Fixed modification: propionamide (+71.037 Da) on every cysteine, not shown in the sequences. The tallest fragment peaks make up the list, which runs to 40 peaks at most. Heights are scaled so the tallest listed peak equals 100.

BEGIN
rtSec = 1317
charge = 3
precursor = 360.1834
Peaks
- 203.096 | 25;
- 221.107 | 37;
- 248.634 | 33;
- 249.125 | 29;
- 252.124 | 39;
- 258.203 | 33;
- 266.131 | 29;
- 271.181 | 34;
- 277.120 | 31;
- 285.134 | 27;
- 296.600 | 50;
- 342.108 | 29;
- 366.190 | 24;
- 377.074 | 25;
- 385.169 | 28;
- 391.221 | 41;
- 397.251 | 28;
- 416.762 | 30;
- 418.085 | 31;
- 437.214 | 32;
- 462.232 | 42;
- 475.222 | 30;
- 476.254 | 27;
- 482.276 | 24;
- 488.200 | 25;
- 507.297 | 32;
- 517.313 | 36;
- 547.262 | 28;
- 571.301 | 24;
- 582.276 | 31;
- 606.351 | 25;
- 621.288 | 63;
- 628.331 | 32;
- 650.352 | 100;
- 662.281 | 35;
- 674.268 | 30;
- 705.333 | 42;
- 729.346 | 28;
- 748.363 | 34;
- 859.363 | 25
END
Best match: YQHGLEFGK
Probability correct: 60%
Observed mass: 1077.528 Da
Ion assignments:
y6	650.352
y4-H2O	462.232
b5-NH3	582.276

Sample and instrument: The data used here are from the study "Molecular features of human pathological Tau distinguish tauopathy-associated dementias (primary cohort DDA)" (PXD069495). The sample material stems from Homo sapiens. Pathological Tau was isolated from post-mortem brains of people with different tauopathies (Alzheimer disease, familial AD, chronic traumatic encephalopathy, corticobasal degeneration, Pick's disease, progressive supranuclear palsy, dementia with Lewy bodies) and healthy controls to map disease-specific post-translational modifications. This subset holds data-dependent acquisition runs of sarkosyl-insoluble Tau fractions from Alzheimer disease and chronic traumatic encephalopathy cases. Sample conditions: material: cerebral cortex; clinical group: chronic traumatic encephalopathy; extract: sarkosyl-insoluble fraction. The proteins underwent trypsin digestion. These spectra were measured on timsTOF Pro.